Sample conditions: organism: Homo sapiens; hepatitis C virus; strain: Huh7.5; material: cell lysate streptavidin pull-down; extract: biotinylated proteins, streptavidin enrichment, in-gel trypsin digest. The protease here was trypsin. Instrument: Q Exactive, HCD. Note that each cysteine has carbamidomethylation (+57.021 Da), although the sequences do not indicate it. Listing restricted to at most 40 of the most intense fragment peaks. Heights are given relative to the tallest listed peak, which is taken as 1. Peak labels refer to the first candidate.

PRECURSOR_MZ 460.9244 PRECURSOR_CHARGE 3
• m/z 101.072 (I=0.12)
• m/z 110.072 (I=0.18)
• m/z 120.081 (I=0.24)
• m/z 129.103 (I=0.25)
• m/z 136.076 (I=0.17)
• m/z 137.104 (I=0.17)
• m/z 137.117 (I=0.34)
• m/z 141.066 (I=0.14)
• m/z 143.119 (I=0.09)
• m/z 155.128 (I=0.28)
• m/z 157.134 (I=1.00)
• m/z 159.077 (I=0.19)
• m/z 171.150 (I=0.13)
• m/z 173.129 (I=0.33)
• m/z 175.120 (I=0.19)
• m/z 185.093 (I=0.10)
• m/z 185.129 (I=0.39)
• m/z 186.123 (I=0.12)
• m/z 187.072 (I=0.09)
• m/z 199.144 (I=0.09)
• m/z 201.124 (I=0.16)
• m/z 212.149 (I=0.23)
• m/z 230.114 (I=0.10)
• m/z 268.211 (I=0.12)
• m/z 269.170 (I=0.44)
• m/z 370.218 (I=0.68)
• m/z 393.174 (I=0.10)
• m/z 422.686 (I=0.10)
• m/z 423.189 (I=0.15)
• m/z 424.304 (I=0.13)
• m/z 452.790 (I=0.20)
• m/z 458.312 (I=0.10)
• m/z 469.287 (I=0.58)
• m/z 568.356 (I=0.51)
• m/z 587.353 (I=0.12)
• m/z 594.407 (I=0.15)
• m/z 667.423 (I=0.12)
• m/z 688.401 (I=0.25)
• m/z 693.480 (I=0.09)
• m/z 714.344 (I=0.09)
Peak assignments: 155.128 = y1 +K[+8.0142]; 212.149 = y2 +G; 269.170 = y3 +G; 370.218 = y4 +T; 469.287 = y5 +V; 568.356 = y6 +V; 667.423 = y7 +V; 185.129 = b2 +AI; 714.344 = b8; 137.117 = y1-H2O; 157.134 = a2; 141.066 = internal TG-H2O; 159.077 = internal TG; 171.150 = internal VV-CO; 173.129 = internal VT-CO; 187.072 = internal AD; 199.144 = internal VV; 201.124 = internal VT; 230.114 = internal TGA
Proposed sequence: AIADTGANVVVTGGK[+8.0142]
Est. probability: 99%
Elemental formula: C52[13C]6H101N15[15N]2O21
Theoretical neutral mass: 1379.7500 Da
Error: +1.0 ppm
Matched intensity: 65%
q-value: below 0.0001
From protein: T-complex protein 1 subunit theta (CCT8, P50990)
Position in protein: 282-296
Measured neutral mass: 1379.751 Da
Order taken from the database: A1-I2, A3-N8